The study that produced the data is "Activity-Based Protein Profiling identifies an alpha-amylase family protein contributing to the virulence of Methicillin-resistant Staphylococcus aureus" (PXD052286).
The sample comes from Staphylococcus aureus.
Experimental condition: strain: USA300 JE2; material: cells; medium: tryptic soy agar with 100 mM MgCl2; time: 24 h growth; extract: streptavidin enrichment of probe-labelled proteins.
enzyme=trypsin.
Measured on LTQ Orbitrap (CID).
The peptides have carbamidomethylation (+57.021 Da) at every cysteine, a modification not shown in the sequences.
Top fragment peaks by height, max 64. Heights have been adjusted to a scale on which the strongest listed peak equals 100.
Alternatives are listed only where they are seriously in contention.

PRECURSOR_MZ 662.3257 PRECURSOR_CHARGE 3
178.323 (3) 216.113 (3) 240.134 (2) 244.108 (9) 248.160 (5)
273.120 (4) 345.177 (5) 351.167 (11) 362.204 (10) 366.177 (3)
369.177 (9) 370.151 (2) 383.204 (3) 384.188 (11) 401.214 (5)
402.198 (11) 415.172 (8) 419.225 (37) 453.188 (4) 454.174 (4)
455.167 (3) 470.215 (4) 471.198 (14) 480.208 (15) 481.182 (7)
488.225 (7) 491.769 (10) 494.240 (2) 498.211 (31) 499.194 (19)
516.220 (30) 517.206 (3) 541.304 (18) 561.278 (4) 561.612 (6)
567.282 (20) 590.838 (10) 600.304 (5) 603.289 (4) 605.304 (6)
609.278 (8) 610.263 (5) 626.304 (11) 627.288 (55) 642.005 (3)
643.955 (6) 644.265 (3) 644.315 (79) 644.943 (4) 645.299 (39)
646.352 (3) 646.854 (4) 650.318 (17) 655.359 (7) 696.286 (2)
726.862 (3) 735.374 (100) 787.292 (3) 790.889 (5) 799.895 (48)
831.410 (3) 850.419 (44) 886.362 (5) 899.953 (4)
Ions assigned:
| m/z | ion |
|---|---|
| 491.769 | y8²⁺ |
| 541.304 | y9²⁺ +V |
| 590.838 | y10²⁺ +V |
| 655.359 | y11²⁺ +E |
| 735.374 | y12²⁺ +C |
| 799.895 | y13²⁺ +E |
| 850.419 | y14²⁺ +T |
| 567.282 | y14³⁺ |
| 899.953 | y15²⁺ +V |
| 600.304 | y15³⁺ |
| 646.352 | y11-H2O²⁺ |
| 726.862 | y12-NH3²⁺ |
| 790.889 | y13-H2O²⁺ |
| 369.177 | b4-H2O |
| 787.292 | b7-H2O |
| 886.362 | b8-H2O |
| 646.854 | y11-H2O²⁺ M+1 |
Sequences that fit:
#1 EGVTECEVVNHIEQTIK (0.99)
Modified residues: only the fixed ones; Calculated monoisotopic mass: 1983.9572 Da; Precursor mass error: -0.9 ppm; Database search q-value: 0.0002; Taxon: Staphylococcus aureus; Observed mass: 1983.955 Da; Stretches of unproven order: E1-G2, N10-K17